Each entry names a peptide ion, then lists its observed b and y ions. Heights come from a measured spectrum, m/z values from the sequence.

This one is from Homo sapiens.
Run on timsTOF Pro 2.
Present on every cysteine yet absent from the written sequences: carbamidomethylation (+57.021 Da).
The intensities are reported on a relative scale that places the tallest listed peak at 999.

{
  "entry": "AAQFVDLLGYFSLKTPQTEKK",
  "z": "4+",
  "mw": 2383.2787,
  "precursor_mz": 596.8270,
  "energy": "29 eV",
  "data": [[877.00,999,"y15(2+)"],[365.71,778,"y6(2+)"],[745.39,772,"b7"],[580.34,694,"y10(2+)"],[735.40,670,"y12(2+)"],[730.41,658,"y6"],[763.91,604,"y13(2+)"],[632.30,550,"b6"],[653.87,550,"y11(2+)"],[275.21,449,"y2"],[831.46,323,"y7"],[1306.74,323,"y11"]]
}

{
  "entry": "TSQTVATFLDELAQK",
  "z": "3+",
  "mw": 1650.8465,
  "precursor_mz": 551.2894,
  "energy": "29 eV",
  "data": [[703.36,999,"y6"],[352.18,900,"y6(2+)"],[418.19,842,"b4"],[816.45,796,"y7"],[775.91,784,"y14(2+)"],[517.26,604,"b5"],[317.15,575,"b3"],[532.78,563,"y9(2+)"],[588.34,563,"y5"],[963.51,505,"y8"],[588.30,500,"b6"],[836.41,407,"b8"],[346.21,389,"y3"],[1135.60,354,"y10"],[1064.56,325,"y9"],[459.29,290,"y4"],[689.35,261,"b7"],[408.73,221,"y7(2+)"]]
}

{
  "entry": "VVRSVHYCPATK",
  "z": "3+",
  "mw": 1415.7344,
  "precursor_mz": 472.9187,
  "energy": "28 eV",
  "data": [[501.25,999,"b8(2+)"],[416.25,685,"y4"],[841.47,575,"b7"],[355.25,511,"b3"],[678.40,393,"b6"],[339.71,343,"b6(2+)"],[421.24,316,"b7(2+)"],[576.28,274,"y5"],[438.71,245,"y7(2+)"],[659.34,245,"y11(2+)"],[549.78,243,"b9(2+)"],[248.16,235,"y2"],[442.28,235,"b4"],[635.82,235,"b11(2+)"],[1001.50,227,"b8"],[739.34,206,"y6"],[541.35,200,"b5"],[319.20,190,"y3"],[609.81,163,"y10(2+)"],[876.40,142,"y7"],[585.30,24,"b10(2+)"]]
}

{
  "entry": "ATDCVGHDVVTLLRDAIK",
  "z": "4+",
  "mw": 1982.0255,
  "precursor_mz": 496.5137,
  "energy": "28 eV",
  "data": [[621.87,999,"y11(2+)"],[826.91,874,"b15(2+)"],[768.45,815,"y14(2+)"],[862.43,791,"b16(2+)"],[718.91,672,"y13(2+)"],[1242.74,488,"y11"],[602.36,464,"y5"],[715.45,333,"y6"],[1028.65,256,"y9"],[1127.71,250,"y10"],[547.22,178,"b5"],[929.58,137,"y8"]]
}

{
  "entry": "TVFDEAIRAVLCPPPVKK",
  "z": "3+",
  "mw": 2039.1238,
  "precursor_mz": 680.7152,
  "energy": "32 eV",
  "data": [[920.51,999,"y16(2+)"],[724.94,474,"y13(2+)"],[665.43,399,"y6"],[608.34,377,"b11(2+)"],[348.19,291,"b3"],[551.80,275,"b10(2+)"],[463.22,265,"b4"],[333.22,253,"y6(2+)"],[502.26,241,"b9(2+)"],[632.88,221,"y11(2+)"],[554.83,220,"y10(2+)"],[947.52,220,"b17(2+)"],[466.75,207,"b8(2+)"],[1003.52,204,"b9"],[689.42,199,"y12(2+)"],[883.47,190,"b16(2+)"],[469.78,187,"y8(2+)"],[932.48,178,"b8"],[825.47,176,"y7"],[201.12,174,"b2"],[1375.70,162,"b12"],[413.24,159,"y7(2+)"],[736.88,155,"b13(2+)"],[568.38,136,"y5"],[663.30,127,"b6"],[970.05,122,"y17(2+)"],[1102.59,115,"b10"],[1215.67,113,"b11"],[938.55,112,"y8"],[846.98,106,"y15(2+)"],[789.46,96,"y14(2+)"],[785.41,38,"b14(2+)"]]
}

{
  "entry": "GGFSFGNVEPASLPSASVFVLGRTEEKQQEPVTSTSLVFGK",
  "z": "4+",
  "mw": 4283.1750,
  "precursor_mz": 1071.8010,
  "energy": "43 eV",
  "data": [[1511.30,999,"y28(2+)"],[496.22,744,"b5"],[563.36,700,"y5"],[1611.36,662,"y30(2+)"],[553.24,649,"b6"],[1082.57,617,"y19(2+)"],[1264.68,617,"y12"],[262.12,560,"b3"],[349.15,560,"b4"],[1263.60,503,"b13"],[766.35,439,"b8"],[351.20,331,"y3"],[1135.64,331,"y11"],[895.39,280,"b9"],[1063.48,280,"b11"],[696.87,64,"y13(2+)"]]
}

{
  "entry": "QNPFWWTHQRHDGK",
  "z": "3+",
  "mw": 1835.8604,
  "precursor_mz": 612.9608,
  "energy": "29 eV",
  "data": [[797.89,999,"y12(2+)"],[675.83,503,"y10(2+)"],[582.79,381,"y9(2+)"],[243.11,311,"b2"],[439.22,302,"y7(2+)"],[370.69,291,"y6(2+)"],[749.36,270,"y11(2+)"],[613.28,265,"b9(2+)"],[817.37,265,"b12(2+)"],[978.49,217,"y8"],[456.22,210,"y4"],[612.32,203,"y5"],[740.38,201,"y6"],[1164.57,150,"y9"],[854.91,108,"y13(2+)"],[877.44,53,"y7"],[489.75,51,"y8(2+)"],[673.31,51,"b5"]]
}

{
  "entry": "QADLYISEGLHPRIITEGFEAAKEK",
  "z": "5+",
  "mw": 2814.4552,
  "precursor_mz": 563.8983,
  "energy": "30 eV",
  "data": [[863.47,999,"y15(2+)"],[546.32,868,"y5"],[794.94,838,"y14(2+)"],[1056.56,807,"y19(2+)"],[948.52,607,"y17(2+)"],[879.46,572,"y8"],[428.21,551,"b4"],[675.37,489,"y6"],[404.25,470,"y3"],[591.28,420,"b5"],[704.36,420,"b6"],[504.75,394,"y9(2+)"],[338.19,377,"y6(2+)"],[1008.50,365,"y9"],[315.13,358,"b3"],[555.28,320,"y10(2+)"],[411.72,313,"y7(2+)"],[740.88,294,"b13(2+)"],[997.52,278,"b18(2+)"],[440.23,270,"y8(2+)"],[276.16,266,"y2"],[797.42,251,"b14(2+)"],[1335.72,216,"y12"],[475.29,214,"y4"],[1491.82,199,"y13"],[746.41,180,"y13(2+)"],[920.01,171,"y16(2+)"],[273.67,169,"y5(2+)"],[1109.55,166,"y10"],[611.82,145,"y11(2+)"],[1071.05,114,"b19(2+)"],[1324.65,104,"b12"],[1113.10,100,"y20(2+)"],[904.49,97,"b16(2+)"],[1222.63,95,"y11"],[822.44,85,"y7"],[977.46,50,"b9"]]
}

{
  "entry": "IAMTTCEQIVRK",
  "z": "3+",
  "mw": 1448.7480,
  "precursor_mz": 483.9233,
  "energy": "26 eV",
  "data": [[567.80,999,"y9(2+)"],[633.32,667,"y10(2+)"],[303.21,615,"y2"],[466.75,553,"y7(2+)"],[402.28,535,"y3"],[668.84,491,"y11(2+)"],[932.50,424,"y7"],[1134.59,380,"y9"],[517.28,367,"y8(2+)"],[772.47,362,"y6"],[515.37,358,"y4"],[643.42,283,"y5"],[518.26,137,"b5"],[1033.55,49,"y8"]]
}

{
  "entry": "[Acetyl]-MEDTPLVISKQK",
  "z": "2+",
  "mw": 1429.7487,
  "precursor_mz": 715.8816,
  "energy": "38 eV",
  "data": [[912.59,999,"y8"],[418.13,988,"b3"],[490.30,666,"y4"],[1013.64,645,"y9"],[702.45,634,"y6"],[275.17,602,"y2"],[729.31,560,"b6"],[303.10,502,"b2"],[603.38,497,"y5"],[1257.70,470,"y11"],[403.27,423,"y3"],[828.38,418,"b7"],[1128.66,402,"y10"],[616.23,365,"b5"],[519.18,285,"b4"],[815.53,243,"y7"]]
}

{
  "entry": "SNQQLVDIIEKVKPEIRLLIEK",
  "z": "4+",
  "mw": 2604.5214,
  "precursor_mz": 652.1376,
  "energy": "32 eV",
  "data": [[1074.67,999,"y18(2+)"],[571.28,957,"b5"],[619.90,847,"y10(2+)"],[442.80,810,"y7(2+)"],[1110.69,798,"y9"],[785.38,749,"b7"],[854.54,749,"y14(2+)"],[733.48,664,"y12(2+)"],[898.46,627,"b8"],[968.60,603,"y16(2+)"],[555.85,560,"y9(2+)"],[798.00,524,"y13(2+)"],[861.48,505,"b15(2+)"],[1138.70,500,"y19(2+)"],[202.08,493,"b2"],[771.51,457,"y6"],[330.14,432,"b3"],[458.20,372,"b4"],[1238.78,341,"y10"],[670.35,329,"b6"],[1018.13,317,"y17(2+)"],[1052.61,305,"b18(2+)"],[669.43,195,"y11(2+)"]]
}

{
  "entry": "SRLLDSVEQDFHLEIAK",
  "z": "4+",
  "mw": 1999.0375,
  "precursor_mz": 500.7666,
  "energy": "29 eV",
  "data": [[672.37,999,"b6"],[585.34,763,"b5"],[486.76,730,"y8(2+)"],[550.79,526,"y9(2+)"],[771.44,522,"b7"],[331.23,514,"y3"],[470.31,477,"b4"],[357.22,435,"b3"],[972.51,419,"y8"],[1229.62,415,"y10"],[857.49,410,"y7"],[244.14,386,"b2"],[1100.57,352,"y9"],[460.28,290,"y4"],[573.36,203,"y5"],[615.31,182,"y10(2+)"],[710.42,158,"y6"]]
}

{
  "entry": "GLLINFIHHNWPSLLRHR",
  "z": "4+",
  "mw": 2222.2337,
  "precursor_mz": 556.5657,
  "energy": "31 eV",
  "data": [[589.83,999,"y9(2+)"],[658.36,974,"y10(2+)"],[726.89,873,"y11(2+)"],[856.97,865,"y13(2+)"],[581.36,814,"y4"],[783.43,781,"y12(2+)"],[1045.59,504,"b9"],[878.53,109,"y7"]]
}

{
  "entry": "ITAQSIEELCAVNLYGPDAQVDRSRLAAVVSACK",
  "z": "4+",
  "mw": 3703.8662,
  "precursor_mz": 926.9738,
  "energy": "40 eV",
  "data": [[378.18,999,"y3"],[985.52,806,"b9"],[465.21,704,"y4"],[286.18,692,"b3"],[865.97,650,"y16(2+)"],[1082.05,638,"y20(2+)"],[414.23,608,"b4"],[1000.52,602,"y19(2+)"],[501.27,554,"b5"],[972.01,554,"y18(2+)"],[872.44,397,"b8"],[743.39,367,"b7"],[1145.55,343,"b10"],[614.35,307,"b6"],[564.28,259,"y5"],[1542.78,247,"b14"],[923.48,108,"y17(2+)"]]
}